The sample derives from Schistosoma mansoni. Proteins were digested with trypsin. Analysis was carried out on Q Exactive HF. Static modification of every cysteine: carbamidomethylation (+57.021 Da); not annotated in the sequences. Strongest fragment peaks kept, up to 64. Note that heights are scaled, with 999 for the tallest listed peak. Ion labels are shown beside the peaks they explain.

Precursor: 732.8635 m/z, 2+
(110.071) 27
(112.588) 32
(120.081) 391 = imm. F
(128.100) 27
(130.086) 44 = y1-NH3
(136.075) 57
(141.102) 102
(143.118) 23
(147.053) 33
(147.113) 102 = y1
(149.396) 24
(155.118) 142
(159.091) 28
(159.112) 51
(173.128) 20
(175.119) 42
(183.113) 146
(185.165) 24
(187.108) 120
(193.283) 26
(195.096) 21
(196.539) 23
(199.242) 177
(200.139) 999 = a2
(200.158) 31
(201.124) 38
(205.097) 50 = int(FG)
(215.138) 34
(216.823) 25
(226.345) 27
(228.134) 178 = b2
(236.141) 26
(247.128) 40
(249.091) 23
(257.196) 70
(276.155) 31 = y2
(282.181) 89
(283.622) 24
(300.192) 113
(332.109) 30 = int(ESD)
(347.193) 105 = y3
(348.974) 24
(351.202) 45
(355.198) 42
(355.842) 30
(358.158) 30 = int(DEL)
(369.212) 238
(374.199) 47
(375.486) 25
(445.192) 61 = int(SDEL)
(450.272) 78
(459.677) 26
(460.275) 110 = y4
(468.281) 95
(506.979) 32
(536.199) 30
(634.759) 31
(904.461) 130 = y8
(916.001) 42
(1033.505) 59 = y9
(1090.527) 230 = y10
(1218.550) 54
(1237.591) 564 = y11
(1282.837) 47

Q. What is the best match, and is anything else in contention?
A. NIFGESDELIAEK
Reliability: confident, 99%

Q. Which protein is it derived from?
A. Triosephosphate isomerase (TPI, P48501), residues 101 to 113 (other genes whose proteins hold it: 1).